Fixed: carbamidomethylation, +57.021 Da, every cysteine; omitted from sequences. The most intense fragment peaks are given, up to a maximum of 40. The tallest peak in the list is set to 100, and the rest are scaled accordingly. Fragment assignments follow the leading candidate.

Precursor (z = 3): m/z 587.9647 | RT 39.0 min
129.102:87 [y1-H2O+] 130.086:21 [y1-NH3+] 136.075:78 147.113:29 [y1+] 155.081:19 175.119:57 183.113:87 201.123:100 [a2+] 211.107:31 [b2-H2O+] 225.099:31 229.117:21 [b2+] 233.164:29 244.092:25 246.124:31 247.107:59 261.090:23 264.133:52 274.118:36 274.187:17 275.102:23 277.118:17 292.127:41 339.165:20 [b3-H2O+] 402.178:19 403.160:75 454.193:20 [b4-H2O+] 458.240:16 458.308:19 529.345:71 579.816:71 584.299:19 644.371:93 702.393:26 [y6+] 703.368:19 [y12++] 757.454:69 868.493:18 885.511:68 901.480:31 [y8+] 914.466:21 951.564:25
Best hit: EVQDLFEAQGNDRLK, probability 0.90
Chemical formula: C75H120N22O27; Monoisotopic mass: 1760.8693 Da; Mass error: +1.7 ppm; Intensity explained: 25%; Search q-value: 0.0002; Stretches of unproven order: E1-V2, D4-E7, A8-Q9, G10-L14

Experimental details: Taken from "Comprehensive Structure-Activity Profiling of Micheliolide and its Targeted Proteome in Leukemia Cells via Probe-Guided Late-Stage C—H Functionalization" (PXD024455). Species of origin: Homo sapiens. Sample details: strain: M9-ENL1; material: cell lysate; extract: neutravidin pull-down with biotinylated micheliolide probe. Proteolysis was carried out with trypsin. Instrument: Q Exactive Plus, HCD.